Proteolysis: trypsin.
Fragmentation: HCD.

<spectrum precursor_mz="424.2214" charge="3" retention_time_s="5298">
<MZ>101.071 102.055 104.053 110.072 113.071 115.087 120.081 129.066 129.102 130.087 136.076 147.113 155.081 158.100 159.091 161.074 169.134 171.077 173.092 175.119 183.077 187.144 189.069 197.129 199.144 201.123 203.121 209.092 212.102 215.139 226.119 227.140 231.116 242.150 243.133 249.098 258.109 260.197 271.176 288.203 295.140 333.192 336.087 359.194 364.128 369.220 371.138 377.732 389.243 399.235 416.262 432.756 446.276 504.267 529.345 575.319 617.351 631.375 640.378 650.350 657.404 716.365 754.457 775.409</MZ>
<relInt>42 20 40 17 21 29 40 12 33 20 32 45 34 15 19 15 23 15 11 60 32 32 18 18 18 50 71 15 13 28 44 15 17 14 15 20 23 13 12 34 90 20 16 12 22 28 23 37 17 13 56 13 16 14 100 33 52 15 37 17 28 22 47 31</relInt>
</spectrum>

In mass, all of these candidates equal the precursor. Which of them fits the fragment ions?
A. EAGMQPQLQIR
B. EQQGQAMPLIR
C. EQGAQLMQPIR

A, EAGMQPQLQIR. Ion types: b and y; matched: 8 for A, 3 for B and 3 for C.

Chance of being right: 90%
Assigned peaks: 175.119 y1, 288.203 y2, 416.262 y3, 529.345 y4, 657.404 y5, 754.457 y6, 377.732 y6^2, 258.109 b3, 271.176 y2-NH3, 399.235 y3-NH3, 640.378 y5-NH3, 369.220 y6-NH3^2, 183.077 b2-H2O, 371.138 b4-H2O, 102.055 a1, 173.092 a2, 101.071 Imm-Q, 104.053 Imm-M